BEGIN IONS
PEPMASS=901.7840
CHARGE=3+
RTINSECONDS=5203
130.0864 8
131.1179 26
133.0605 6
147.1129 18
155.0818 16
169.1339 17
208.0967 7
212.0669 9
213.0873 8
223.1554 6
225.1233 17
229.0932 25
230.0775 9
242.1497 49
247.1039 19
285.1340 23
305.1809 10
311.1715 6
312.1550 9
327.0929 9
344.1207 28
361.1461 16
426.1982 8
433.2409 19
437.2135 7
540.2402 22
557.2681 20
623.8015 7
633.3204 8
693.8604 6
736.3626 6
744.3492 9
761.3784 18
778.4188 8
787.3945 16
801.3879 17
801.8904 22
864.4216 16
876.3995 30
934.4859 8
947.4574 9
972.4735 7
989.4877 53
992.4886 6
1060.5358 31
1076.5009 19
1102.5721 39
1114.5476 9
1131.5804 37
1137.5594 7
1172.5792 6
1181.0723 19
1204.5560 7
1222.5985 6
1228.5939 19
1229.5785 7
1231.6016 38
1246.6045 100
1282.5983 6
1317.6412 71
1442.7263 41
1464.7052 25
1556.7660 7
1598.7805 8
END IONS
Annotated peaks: y1 +K at 147.1129, y3 +SA at 305.1809, y4 +Q at 433.2409, y6 +AE at 633.3204, y7 +Q at 761.3784, y8 +D at 876.3995, y9 +L at 989.4877, y10 +L at 1102.5721, y12++ +FH at 693.8604, y14 +PD at 1598.7805, y16++ +RI at 934.4859, y20++ at 1137.5594, y21++ +S at 1181.0723, y22++ +T at 1231.6016, b2 +LQ at 242.1497, b12 at 1317.6412, b13 +F at 1464.7052, b14++ +H at 801.3879, y1-NH3 at 130.0864, y7-NH3 at 744.3492, y11-NH3 at 1222.5985, b2-NH3 at 225.1233, int(PD) at 213.0873, int(FH) at 285.1340, b14++ 13C at 801.8904
Plausible peptides:
#1 LQTSFGSDRIPDFHLLDQAEQSAK - near certain
Calculated mass: 2702.3300 Da
Matched intensity: 46%
Bond coverage: 15 of 23
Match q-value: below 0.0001
Protein match: Ribonuclease (KK1_015148, A0A151SY48)
Location: 682-705

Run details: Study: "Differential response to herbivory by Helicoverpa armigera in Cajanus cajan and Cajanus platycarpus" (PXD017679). The sample analysed here came from Cajanus cajan. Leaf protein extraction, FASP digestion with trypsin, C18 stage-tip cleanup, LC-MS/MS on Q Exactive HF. Experimental condition: material: leaf. Protein cleavage by trypsin. The experiment used Q Exactive HF as its mass spectrometer.